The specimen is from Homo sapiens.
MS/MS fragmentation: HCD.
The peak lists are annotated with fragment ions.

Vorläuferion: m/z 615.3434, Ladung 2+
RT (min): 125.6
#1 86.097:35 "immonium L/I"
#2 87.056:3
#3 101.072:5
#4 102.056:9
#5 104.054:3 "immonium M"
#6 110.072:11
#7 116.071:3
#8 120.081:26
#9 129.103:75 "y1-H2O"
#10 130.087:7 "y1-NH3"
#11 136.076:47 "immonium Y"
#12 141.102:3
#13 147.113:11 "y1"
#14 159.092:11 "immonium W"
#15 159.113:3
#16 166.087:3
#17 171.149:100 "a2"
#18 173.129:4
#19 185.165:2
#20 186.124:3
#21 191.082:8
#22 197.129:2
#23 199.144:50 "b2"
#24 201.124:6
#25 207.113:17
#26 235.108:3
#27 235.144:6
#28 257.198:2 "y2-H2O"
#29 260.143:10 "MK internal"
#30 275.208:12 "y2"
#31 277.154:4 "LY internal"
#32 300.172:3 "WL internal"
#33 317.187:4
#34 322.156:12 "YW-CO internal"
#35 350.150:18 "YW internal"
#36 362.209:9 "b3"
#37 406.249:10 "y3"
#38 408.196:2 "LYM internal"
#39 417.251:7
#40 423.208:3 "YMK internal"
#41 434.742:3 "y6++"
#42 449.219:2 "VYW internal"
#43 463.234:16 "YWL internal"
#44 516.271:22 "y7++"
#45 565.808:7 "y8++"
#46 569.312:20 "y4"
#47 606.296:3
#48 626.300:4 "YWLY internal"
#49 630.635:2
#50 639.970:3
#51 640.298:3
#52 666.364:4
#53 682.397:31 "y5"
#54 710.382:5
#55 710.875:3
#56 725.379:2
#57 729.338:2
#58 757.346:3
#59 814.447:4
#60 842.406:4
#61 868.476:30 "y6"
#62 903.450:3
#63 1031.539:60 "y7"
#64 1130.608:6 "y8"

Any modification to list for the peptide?
No modifications to list.

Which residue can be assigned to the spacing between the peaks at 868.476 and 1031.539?
Gap 163.063: tyrosine (Y), residue mass 163.063.

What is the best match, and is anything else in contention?
VVYWLYMKK (firm, 99%)

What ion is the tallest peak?
m/z 171.149, ion a2, the first 2 residues (VV), charge 1+, minus CO.